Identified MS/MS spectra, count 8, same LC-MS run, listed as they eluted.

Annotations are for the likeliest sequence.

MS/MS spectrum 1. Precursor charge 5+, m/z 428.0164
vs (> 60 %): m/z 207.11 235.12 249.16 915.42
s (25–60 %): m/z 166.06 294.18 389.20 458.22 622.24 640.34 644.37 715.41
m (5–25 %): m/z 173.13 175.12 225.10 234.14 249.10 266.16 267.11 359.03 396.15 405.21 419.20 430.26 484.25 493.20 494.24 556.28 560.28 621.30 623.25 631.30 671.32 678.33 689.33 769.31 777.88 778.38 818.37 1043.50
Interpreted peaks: {"207.11": "a(2)", "294.18": "y(2)", "396.15": "int. EEH", "405.21": "y(3)-H2O", "458.22": "y(7)(2+)", "560.28": "y(4)", "671.32": "y(5)-H2O", "689.33": "y(5)", "769.31": "int. PEEHEF", "777.88": "y(13)(2+)", "778.38": "y(13)(2+) M+1", "818.37": "y(6)", "915.42": "y(7)", "1043.50": "y(8)"}
Best candidate: AYIPHSLSSHKPEEHEFK
Conf.: very likely, 90%
Chemical formula: C97H142N26O29
Monoisotopic mass: 2135.0436 Da
Mass error: +0.9 ppm

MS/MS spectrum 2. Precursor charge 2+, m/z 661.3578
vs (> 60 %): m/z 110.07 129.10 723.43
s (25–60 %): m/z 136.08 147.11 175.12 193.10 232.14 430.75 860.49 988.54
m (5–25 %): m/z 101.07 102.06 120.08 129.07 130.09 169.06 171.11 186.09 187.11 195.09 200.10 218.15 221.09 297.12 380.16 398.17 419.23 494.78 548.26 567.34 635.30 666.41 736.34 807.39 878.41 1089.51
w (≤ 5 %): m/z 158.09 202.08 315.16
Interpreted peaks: {"101.07": "int. GA-CO", "110.07": "imm(H)", "129.07": "int. GA", "136.08": "imm(Y)", "158.09": "y(1)-NH3", "171.11": "int. IG", "175.12": "y(1)", "193.10": "a(2)", "195.09": "int. HG", "221.09": "b(2)", "430.75": "y(8)(2+)", "494.78": "y(10)(2+)", "567.34": "y(5)", "723.43": "y(7)", "860.49": "y(8)", "988.54": "y(10)"}
Best candidate: GYIGAHGVAALHR
Conf.: near certain, 99%
Chemical formula: C59H92N20O15
Monoisotopic mass: 1320.7051 Da
Mass error: -3.1 ppm

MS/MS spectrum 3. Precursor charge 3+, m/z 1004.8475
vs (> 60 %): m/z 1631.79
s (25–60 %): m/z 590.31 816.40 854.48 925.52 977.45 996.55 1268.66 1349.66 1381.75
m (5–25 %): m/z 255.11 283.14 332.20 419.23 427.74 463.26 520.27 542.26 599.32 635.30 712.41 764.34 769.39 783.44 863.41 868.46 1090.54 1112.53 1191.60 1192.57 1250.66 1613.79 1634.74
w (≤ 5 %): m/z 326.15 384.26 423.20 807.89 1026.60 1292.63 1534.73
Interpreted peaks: {"283.14": "int. PGQ", "332.20": "y(4)", "384.26": "b(4)", "419.23": "y(5)", "423.20": "y(9)-H2O(2+)", "427.74": "b(9)(2+)", "463.26": "b(10)(2+)", "520.27": "y(6)", "542.26": "int. PGQGTT", "590.31": "b(13)-H2O(2+)", "599.32": "b(13)(2+)", "635.30": "y(7)", "712.41": "b(7)", "764.34": "y(8)", "783.44": "b(8)", "807.89": "y(17)-NH3(2+)", "816.40": "y(17)(2+)", "854.48": "b(9)", "863.41": "y(9)", "925.52": "b(10)", "977.45": "y(10)", "996.55": "b(11)", "1090.54": "y(11)", "1191.60": "y(12)", "1250.66": "b(14)-H2O", "1268.66": "b(14)", "1292.63": "y(13)", "1349.66": "y(14)", "1381.75": "b(15)", "1534.73": "y(16)", "1613.79": "y(17)-H2O", "1631.79": "y(17)"}
Best candidate: KALAAQEAAAANSAIPGQGTTINVEDTSGAGK
Conf.: near certain, 99%
Chemical formula: C125H210N38O48
Monoisotopic mass: 3011.5160 Da
Mass error: +1.6 ppm
Species: Arabidopsis thaliana

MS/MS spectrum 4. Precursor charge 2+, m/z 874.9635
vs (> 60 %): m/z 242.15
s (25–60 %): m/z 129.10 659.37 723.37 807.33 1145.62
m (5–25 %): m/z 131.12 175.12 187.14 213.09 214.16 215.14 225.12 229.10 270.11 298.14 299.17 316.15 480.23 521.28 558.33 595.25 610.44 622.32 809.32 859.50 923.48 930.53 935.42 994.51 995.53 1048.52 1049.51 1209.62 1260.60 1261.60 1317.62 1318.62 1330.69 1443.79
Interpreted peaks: {"129.10": "y(1)-H2O", "214.16": "a(2)", "225.12": "b(2)-NH3", "242.15": "b(2)", "299.17": "int. QLG", "521.28": "y(4)", "558.33": "y(5)-CH4SO", "622.32": "y(5)", "659.37": "y(6)-CH4SO", "723.37": "y(6)", "923.48": "y(8)", "930.53": "y(9)-CH4SO", "994.51": "y(9)", "1048.52": "y(10)-NH3", "1145.62": "y(12)-CH4SO", "1209.62": "y(12)", "1330.69": "y(14)-CH4SO"}
Best candidate: IQLGQGSAASITTNM(ox)LK
Conf.: very likely, 90%
Chemical formula: C73H129N21O26S
Monoisotopic mass: 1747.9138 Da
Mass error: -0.8 ppm

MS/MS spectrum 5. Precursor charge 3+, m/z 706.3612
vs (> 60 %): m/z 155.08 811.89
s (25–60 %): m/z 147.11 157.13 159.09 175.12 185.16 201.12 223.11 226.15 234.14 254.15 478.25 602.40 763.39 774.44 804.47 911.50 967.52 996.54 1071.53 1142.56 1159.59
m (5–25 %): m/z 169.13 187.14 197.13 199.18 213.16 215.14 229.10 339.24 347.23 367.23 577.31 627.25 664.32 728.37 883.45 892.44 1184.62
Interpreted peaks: {"147.11": "y(1)", "159.09": "imm(W)", "185.16": "a(2)", "213.16": "b(2)", "339.24": "int. LKP", "478.25": "y(4)", "577.31": "y(5)", "763.39": "y(6)", "811.89": "y(13)(2+)", "892.44": "y(7)", "1142.56": "y(9)"}
Best candidate: VLKPGSMYVSYEWVTTEK
Conf.: very likely, 90%
Chemical formula: C98H149N21O29S
Monoisotopic mass: 2116.0551 Da
Mass error: +3.2 ppm

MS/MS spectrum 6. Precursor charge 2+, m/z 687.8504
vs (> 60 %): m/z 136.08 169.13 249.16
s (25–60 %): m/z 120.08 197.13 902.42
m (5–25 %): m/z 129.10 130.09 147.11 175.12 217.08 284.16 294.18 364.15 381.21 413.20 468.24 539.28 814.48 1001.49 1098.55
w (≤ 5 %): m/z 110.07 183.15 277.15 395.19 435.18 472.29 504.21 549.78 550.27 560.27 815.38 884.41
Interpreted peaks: {"120.08": "imm(F)", "129.10": "y(1)-H2O", "130.09": "y(1)-NH3", "136.08": "imm(Y)", "147.11": "y(1)", "169.13": "int. PV-CO", "197.13": "int. PV", "217.08": "int. SE", "249.16": "a(2)", "277.15": "b(2)", "284.16": "int. PVS", "294.18": "y(2)", "364.15": "int. SEF", "381.21": "y(3)", "413.20": "int. PVSE", "435.18": "int. SEFA", "468.24": "y(4)", "539.28": "y(5)", "549.78": "y(10)(2+)", "560.27": "int. PVSEF", "815.38": "y(7)", "884.41": "y(8)-H2O", "902.42": "y(8)", "1001.49": "y(9)", "1098.55": "y(10)"}
Best candidate: YIPVSEFASSFK
Conf.: near certain, 99%
Chemical formula: C66H95N13O19
Monoisotopic mass: 1373.6867 Da
Mass error: -0.3 ppm

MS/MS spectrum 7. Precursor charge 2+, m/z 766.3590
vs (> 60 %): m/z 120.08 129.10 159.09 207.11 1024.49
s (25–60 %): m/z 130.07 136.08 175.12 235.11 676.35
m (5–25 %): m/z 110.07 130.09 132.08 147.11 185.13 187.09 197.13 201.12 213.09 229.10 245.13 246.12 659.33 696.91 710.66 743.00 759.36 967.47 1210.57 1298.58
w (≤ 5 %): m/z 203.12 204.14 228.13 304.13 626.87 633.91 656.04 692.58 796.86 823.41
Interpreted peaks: {"120.08": "imm(F)", "159.09": "imm(W)", "175.12": "y(1)", "207.11": "a(2)", "235.11": "b(2)", "245.13": "int. FP", "304.13": "b(3)-H2O", "659.33": "y(5)-NH3", "676.35": "y(5)", "967.47": "y(8)", "1024.49": "y(9)", "1210.57": "y(10)"}
Best candidate: SFSWGGSFPFAWR
Conf.: near certain, 99%
Chemical formula: C76H94N18O17
Monoisotopic mass: 1530.7044 Da
Mass error: -0.6 ppm

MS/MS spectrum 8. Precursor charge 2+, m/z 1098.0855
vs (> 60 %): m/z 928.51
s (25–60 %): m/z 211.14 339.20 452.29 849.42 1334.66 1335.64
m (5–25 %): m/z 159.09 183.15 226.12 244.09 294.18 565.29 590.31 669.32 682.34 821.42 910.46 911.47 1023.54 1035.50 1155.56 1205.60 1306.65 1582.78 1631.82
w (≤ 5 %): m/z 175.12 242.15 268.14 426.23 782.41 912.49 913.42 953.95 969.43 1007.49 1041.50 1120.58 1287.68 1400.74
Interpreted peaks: {"183.15": "a(2)", "211.14": "b(2)", "339.20": "int. PLQ", "426.23": "int. PQIS", "452.29": "b(4)", "590.31": "y(5)", "669.32": "int. PQISNE", "682.34": "int. PLQIDD", "928.51": "y(8)", "1023.54": "b(9)", "1287.68": "y(11)", "1400.74": "y(12)"}
Best candidate: IPLQIDDLDMIPQISNEIK
Conf.: very likely, 90%
Chemical formula: C97H163N23O32S
Monoisotopic mass: 2194.1555 Da
Mass error: +0.4 ppm

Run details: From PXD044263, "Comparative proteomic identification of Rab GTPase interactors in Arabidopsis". Origin (species): Arabidopsis thaliana. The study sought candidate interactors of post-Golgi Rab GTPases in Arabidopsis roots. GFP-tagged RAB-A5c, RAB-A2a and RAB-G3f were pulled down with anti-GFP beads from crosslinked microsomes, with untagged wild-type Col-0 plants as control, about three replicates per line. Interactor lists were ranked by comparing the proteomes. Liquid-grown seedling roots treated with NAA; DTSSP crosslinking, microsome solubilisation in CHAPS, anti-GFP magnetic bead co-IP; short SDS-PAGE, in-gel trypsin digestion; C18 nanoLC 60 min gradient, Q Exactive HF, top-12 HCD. Conditions of this sample: strain: Col-0; material: roots; treatment: naphthyl acetic acid; dose: 5 µM; time: 3 days after treatment (17 days growth); medium: 0.3x Murashige and Skoog, 1% sucrose, liquid; extract: anti-GFP co-immunoprecipitation of crosslinked microsomes. Peptides were produced with trypsin as the protease.